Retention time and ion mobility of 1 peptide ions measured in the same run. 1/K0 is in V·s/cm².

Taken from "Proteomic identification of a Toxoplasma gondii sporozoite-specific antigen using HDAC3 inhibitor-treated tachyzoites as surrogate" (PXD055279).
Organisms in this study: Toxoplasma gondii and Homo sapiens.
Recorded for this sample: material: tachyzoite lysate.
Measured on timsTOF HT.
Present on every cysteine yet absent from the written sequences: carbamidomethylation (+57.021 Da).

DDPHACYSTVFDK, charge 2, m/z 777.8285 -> 1/K0 1.039, RT 7.3 min